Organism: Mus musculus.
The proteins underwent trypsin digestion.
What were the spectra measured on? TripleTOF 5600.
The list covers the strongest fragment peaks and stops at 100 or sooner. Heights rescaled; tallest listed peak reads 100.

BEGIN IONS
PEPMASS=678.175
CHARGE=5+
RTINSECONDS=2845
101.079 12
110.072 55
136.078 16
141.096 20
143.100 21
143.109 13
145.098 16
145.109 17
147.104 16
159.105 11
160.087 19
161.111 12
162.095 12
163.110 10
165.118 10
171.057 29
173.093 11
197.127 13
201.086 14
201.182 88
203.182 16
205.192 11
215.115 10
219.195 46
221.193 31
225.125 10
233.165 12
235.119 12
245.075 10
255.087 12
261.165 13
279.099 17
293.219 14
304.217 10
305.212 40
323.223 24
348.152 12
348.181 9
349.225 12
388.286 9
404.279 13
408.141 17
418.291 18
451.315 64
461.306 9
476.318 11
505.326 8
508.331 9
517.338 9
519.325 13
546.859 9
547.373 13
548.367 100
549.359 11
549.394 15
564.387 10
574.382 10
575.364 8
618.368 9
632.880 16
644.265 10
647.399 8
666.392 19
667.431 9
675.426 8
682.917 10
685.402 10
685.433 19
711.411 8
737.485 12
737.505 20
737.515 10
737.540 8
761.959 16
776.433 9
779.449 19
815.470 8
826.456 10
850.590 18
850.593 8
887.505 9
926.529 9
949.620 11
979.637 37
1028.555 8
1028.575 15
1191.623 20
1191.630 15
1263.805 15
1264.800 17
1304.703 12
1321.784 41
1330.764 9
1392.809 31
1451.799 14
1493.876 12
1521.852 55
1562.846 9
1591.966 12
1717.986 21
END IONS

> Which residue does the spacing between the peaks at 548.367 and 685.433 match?
Here the gap is 137.066, a match for histidine (H) with its residue mass of 137.059.

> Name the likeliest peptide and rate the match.
* [iTRAQ8plex]-K[iTRAQ8plex]IEIGDGAELTAEFLYDEVHPK[iTRAQ8plex] (prob. 0.99)

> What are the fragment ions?
imm. H 110.072, imm. Y 136.078, tag ion 305.212, internal AEF 348.152, internal YDE 408.141, y1 451.315, b4(2+) 546.859, y2 548.367, b5(2+) 575.364, b6(2+) 632.880, y3 685.433, b1 737.515, b2 850.593, b3 979.637, y6 1028.575, y7 1191.630, y8 1304.703, b7 1321.784, b8 1392.809, y9 1451.799, a9 1493.876, b9 1521.852, y10-H2O 1562.846, b11-H2O 1717.986

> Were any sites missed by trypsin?
The missed-cleavage count is 1, with no cut after K1.

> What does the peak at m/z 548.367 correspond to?
The peak at m/z 548.367 belongs to y2, i.e. the last 2 residues (PK), charge 1+.

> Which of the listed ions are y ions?
y1, y2, y3, y6, y7, y8 and y9.

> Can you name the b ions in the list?
b1, b2, b3, b4, b5, b6, b7, b8 and b9.